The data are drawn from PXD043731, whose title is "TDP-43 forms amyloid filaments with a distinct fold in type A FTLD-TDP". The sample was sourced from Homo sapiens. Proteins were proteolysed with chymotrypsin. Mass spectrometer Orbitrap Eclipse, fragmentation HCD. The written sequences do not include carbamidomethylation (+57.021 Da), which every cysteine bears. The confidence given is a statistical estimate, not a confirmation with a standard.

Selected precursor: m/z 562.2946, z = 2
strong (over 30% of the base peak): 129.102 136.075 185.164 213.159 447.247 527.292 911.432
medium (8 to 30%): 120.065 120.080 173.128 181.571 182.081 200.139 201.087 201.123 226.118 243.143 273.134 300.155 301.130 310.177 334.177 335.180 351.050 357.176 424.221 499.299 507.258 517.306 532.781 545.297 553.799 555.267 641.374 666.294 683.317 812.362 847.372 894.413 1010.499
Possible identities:
1. IVVEQMNKY (near certain)
Modifications: none | Formula: C50H82N12O15S | Calculated mass: 1122.5743 Da | Precursor error: +0.3 ppm | Share of listed intensity explained: 41% | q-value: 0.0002 | From protein: Unconventional myosin-IXa (MYO9A, B2RTY4) | Species: Homo sapiens | Neutral mass: 1122.575 Da
Ion assignments: 136.075 = imm Y, 182.081 = y1, 185.164 = a2, 213.159 = b2, 310.177 = y2, 357.176 = int. VEQ, 424.221 = y3, 555.267 = y4, 666.294 = y5-NH3, 683.317 = y5, 812.362 = y6, 894.413 = y7-NH3, 911.432 = y7, 1010.499 = y8